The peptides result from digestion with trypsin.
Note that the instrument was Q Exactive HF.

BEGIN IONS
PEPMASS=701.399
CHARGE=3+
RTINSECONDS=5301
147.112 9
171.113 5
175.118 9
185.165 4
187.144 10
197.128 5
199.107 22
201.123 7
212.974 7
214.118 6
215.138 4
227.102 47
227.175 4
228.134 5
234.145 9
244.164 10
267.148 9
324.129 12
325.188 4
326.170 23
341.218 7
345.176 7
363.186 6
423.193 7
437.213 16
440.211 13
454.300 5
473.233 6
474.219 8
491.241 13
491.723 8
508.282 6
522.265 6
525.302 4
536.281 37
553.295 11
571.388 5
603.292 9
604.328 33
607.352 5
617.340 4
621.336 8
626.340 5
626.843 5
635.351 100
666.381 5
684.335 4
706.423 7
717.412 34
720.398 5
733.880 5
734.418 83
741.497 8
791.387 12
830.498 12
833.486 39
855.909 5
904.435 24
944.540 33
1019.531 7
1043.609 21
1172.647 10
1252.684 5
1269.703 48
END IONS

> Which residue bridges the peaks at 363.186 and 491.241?
The gap equals 128.055 and corresponds to glutamine (Q), which has a residue mass of 128.059.

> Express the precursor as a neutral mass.
From (m/z − 1.00728) × 3 we get 2101.175 Da.

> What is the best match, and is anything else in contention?
1. GHEIVVVVPEVNLLLQESK	confident

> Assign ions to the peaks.
y1 147.11
internal VP 197.13
internal PE-28 199.11
internal VN 214.12
internal PE 227.10
internal LL 227.18
internal NL 228.13
y2 234.15
b3 324.13
internal VPE 326.17
internal NLL 341.22
y3-18 345.18
y3 363.19
b4 437.21
internal PEVN 440.21
internal NLLL 454.30
y4-18 473.23
y4-17 474.22
y4 491.24
b5 536.28
internal PEVNL 553.30
y5 604.33
a6 607.35
b6-18 617.34
y11-17^2 626.84
b6 635.35
internal PEVNLL 666.38
a7 706.42
y6 717.41
b7 734.42
y7 830.50
b8 833.49
y8 944.54
y9 1043.61
y10 1172.65
y11-17 1252.68
y11 1269.70

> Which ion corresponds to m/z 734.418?
m/z 734.418 is assigned as b7, that is, the first 7 residues (GHEIVVV), charge 1+.

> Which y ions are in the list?
y1, y2, y3, y4, y5, y6, y7, y8, y9, y10 and y11.